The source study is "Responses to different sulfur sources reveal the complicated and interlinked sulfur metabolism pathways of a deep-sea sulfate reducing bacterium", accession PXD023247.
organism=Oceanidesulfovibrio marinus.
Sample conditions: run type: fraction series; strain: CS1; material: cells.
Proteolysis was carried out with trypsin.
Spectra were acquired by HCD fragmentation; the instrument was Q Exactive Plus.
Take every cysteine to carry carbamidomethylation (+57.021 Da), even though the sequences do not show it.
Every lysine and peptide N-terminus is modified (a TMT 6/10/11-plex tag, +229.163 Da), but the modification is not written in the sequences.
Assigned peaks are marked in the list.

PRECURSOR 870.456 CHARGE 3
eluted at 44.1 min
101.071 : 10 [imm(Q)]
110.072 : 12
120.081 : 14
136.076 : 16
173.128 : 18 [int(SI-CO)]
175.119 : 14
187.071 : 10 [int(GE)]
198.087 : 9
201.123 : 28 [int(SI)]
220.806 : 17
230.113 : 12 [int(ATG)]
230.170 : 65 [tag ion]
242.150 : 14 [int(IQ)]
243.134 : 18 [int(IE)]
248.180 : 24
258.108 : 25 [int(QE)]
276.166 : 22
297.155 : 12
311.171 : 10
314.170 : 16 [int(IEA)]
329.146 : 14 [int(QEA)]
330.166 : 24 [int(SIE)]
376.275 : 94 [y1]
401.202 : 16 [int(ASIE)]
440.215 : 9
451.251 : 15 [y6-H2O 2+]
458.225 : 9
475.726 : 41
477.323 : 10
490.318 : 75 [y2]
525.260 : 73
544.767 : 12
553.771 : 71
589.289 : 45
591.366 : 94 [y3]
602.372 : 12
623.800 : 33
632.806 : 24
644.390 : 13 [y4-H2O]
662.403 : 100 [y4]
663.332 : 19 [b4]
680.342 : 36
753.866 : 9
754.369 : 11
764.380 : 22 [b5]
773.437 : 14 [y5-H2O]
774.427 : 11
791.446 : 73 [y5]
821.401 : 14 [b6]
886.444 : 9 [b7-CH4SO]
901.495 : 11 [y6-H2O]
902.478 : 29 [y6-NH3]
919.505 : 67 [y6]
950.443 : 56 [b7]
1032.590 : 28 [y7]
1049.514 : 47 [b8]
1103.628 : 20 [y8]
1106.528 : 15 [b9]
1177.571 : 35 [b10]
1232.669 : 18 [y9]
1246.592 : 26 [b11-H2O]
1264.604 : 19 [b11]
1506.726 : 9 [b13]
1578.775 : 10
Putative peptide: TM(ox)NATGEVGASIEAIQEATNK (prob. 0.99)
Modified residues: oxidation on M2
Backbone bonds with an ion: 17 of 20
Observed mass: 2608.346 Da
Order not shown by the fragments: T1-A4